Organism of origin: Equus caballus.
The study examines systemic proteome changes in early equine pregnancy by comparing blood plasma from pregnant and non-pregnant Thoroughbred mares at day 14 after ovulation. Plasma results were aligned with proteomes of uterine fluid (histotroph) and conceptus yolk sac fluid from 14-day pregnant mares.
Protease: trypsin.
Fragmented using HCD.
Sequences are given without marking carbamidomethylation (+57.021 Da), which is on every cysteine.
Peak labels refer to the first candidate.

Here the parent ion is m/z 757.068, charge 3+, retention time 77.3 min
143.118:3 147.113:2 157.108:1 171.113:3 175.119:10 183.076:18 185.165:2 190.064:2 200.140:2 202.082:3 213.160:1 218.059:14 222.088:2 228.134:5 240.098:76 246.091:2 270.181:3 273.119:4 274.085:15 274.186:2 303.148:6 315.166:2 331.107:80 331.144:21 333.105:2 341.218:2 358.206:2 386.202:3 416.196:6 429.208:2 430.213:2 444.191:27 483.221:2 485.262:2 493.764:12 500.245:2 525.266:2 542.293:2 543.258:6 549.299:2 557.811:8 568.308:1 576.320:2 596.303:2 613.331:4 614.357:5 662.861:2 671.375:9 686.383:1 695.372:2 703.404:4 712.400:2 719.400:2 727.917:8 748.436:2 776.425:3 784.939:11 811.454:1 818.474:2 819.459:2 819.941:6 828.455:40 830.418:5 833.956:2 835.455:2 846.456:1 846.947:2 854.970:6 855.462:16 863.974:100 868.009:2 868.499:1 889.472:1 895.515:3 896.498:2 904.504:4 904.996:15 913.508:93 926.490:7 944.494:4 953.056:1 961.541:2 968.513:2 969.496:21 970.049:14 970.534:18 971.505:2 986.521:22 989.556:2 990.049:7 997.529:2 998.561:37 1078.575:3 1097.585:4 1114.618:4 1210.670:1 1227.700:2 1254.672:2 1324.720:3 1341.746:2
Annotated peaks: 175.119 y1, 274.186 y2, 703.404 y5, 889.472 y7, 986.521 y8, 493.764 y8 2+, 1114.618 y9, 557.811 y9 2+, 1227.700 y10, 614.357 y10 2+, 1341.746 y11, 671.375 y11 2+, 727.917 y12 2+, 784.939 y13 2+, 828.455 y14 2+, 863.974 y15 2+, 913.508 y16 2+, 970.049 y17 2+, 998.561 y18 2+, 1078.575 y19 2+, 274.085 b2, 331.107 b3, 444.191 b4, 543.258 b5, 157.108 y1-H2O, 686.383 y5-NH3, 968.513 y8-H2O, 969.496 y8-NH3, 1097.585 y9-NH3, 549.299 y9-NH3 2+, 1210.670 y10-NH3, 1324.720 y11-NH3, 662.861 y11-NH3 2+, 719.400 y12-NH3 2+, 776.425 y13-NH3 2+, 819.941 y14-NH3 2+, 854.970 y15-H2O 2+, 855.462 y15-NH3 2+, 904.504 y16-H2O 2+, 904.996 y16-NH3 2+, 961.541 y17-NH3 2+, 989.556 y18-H2O 2+, 990.049 y18-NH3 2+, 246.091 a2, 416.196 a4, 143.118 int GL-CO, 171.113 int GL, 185.165 int LV-CO, 190.064 int CG-CO, 200.140 int NL-CO, 202.082 int SN, 213.160 int LV, 218.059 int CG, 228.134 int NL, 270.181 int GLV, 273.119 int ASN, 315.166 int SNL, 331.144 int CGL, 341.218 int LNL, 386.202 int ASNL, 429.208 int SNLN, 430.213 int CGLV
Leading candidate: [+42.0106]-ACGLVASNLNLKPGECLRVR [almost certain]
Mods: acetylation on the N-terminus
Formula: C95H165N31O29S2
Share of listed intensity explained: 78%
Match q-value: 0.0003